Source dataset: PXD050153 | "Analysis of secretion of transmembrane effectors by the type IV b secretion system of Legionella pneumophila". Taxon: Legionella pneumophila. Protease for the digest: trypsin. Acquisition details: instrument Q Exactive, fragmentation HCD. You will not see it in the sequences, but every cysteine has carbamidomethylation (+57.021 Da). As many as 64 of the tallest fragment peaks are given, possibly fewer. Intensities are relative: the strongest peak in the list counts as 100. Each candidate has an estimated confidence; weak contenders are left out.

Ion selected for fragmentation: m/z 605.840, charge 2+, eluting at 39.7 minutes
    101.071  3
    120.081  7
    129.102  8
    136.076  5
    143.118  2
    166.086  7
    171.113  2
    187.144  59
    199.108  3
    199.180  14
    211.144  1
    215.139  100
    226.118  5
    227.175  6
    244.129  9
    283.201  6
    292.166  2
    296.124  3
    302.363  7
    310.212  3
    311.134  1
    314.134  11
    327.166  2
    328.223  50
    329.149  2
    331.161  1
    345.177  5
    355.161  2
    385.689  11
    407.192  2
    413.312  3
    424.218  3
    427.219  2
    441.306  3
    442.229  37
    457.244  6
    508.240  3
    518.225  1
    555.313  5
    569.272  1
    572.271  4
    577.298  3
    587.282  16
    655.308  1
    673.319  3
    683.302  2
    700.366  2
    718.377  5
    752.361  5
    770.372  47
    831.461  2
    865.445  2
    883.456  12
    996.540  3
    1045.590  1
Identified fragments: 166.086 (y1 +F), 329.149 (y2 +Y), 457.244 (y3 +K), 572.271 (y4 +D), 673.319 (y5 +T), 770.372 (y6 +P), 385.689 (y6^2+), 883.456 (y7 +I), 442.229 (y7^2+), 996.540 (y8 +I), 555.313 (y9^2+ +L), 215.139 (b2 +TL), 328.223 (b3 +I), 441.306 (b4 +I), 1045.590 (b9), 655.308 (y5-18), 752.361 (y6-18), 865.445 (y7-18), 310.212 (b3-18), 187.144 (a2), 413.312 (a4), 171.113 (int. PT-28), 199.108 (int. PT), 199.180 (int. LI-28), 211.144 (int. IP), 227.175 (int. LI), 244.129 (int. DK), 292.166 (int. KY), 296.124 (int. PTD-18), 314.134 (int. PTD), 327.166 (int. TDK-18), 345.177 (int. TDK), 407.192 (int. DKY), 427.219 (int. IPTD), 508.240 (int. TDKY), 120.081 (imm. F), 136.076 (imm. Y)
Leading candidate: TLIIPTDKYF
Confidence in the match: 99%
Mods: none; Formula: C59H91N11O16; Measured neutral mass: 1209.665 Da; Specificity: one end was not made by the enzyme; Residues whose order the peaks leave open: none